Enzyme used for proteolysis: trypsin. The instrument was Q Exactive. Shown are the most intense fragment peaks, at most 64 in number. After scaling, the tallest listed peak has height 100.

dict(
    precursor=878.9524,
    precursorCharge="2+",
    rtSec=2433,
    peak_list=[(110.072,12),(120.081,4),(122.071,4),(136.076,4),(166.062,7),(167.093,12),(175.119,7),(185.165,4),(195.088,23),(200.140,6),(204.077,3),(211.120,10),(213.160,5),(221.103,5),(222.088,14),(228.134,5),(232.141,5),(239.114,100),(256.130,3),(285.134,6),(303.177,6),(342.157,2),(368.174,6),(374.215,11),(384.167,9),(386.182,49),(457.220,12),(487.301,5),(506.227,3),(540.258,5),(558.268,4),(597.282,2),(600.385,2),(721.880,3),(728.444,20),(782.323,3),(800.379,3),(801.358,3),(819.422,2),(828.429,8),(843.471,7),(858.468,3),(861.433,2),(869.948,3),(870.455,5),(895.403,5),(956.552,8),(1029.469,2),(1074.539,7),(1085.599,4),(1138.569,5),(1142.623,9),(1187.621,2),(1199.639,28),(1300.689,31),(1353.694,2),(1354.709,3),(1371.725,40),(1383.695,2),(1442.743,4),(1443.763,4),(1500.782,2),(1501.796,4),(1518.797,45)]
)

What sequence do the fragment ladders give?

Precursor: m/z 878.9524; charge: 2+; neutral mass: 1755.890 Da.

y ladder from the C-terminus, baseline water + proton = 19.018:
y1 175.119: +156.101 = R
y2 232.141: +57.022 = G
y3 303.177: +71.036 = A
y4 374.215: +71.038 = A
y5 487.301: +113.086 = L/I
y6 600.385: +113.084 = L/I
y7 728.444: +128.059 = Q
y8 843.471: +115.027 = D
y9 956.552: +113.081 = L/I
y10 1085.599: +129.047 = E
y11 1142.623: +57.024 = G
y12 1199.639: +57.016 = G
y13 1300.689: +101.050 = T
y14 1371.725: +71.036 = A
y15 1518.797: +147.072 = F
Beyond the last y ion, up to the whole peptide (MH+): 238.10 = maybe H + T; order not shown

b series, read from the N-terminus, starting from a proton (1.007):
b2 239.114: +238.107 = maybe H + T; order not shown
b3 386.182: +147.068 = F
b4 457.220: +71.038 = A
b5 558.268: +101.048 = T
b ion 801.358: +243.090 = maybe D + Q, or E + N, or G + W; order not shown
b ion 1029.469: +228.111 = maybe D + L/I, or E + V, or M + P; order not shown
b ion 1383.695: +354.226 = residues not identified by this step

What the steps support is {238.107}FATGGELDQLLAAGR; they leave the rest open. L stands for leucine or isoleucine, which have the same mass.

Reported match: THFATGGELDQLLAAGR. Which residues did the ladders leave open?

TH accounts for the 238.107 gap (calc. 238.107).
Calculated mass 1755.890 Da; observed 1755.890 Da.

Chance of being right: 0.99
Fragment annotation:
| m/z | ion |
|---|---|
| 110.072 | imm. H |
| 120.081 | imm. F |
| 175.119 | y1 |
| 211.120 | a2 |
| 221.103 | b2-H2O |
| 232.141 | y2 |
| 239.114 | b2 |
| 285.134 | int(HF) |
| 303.177 | y3 |
| 368.174 | b3-H2O |
| 374.215 | y4 |
| 386.182 | b3 |
| 457.220 | b4 |
| 487.301 | y5 |
| 506.227 | b10-H2O(2+) |
| 540.258 | b5-H2O |
| 558.268 | b5 |
| 597.282 | b6-H2O |
| 600.385 | y6 |
| 728.444 | y7 |
| 801.358 | b8 |
| 819.422 | y16-H2O(2+) |
| 828.429 | y16(2+) |
| 843.471 | y8 |
| 869.948 | prec-H2O(2+) |
| 870.455 | prec-H2O(2+) M+1 |
| 956.552 | y9 |
| 1029.469 | b10 |
| 1085.599 | y10 |
| 1142.623 | y11 |
| 1199.639 | y12 |
| 1300.689 | y13 |
| 1354.709 | y14-NH3 |
| 1371.725 | y14 |
| 1383.695 | b13 |
| 1500.782 | y15-H2O |
| 1501.796 | y15-H2O M+1 |
| 1518.797 | y15 |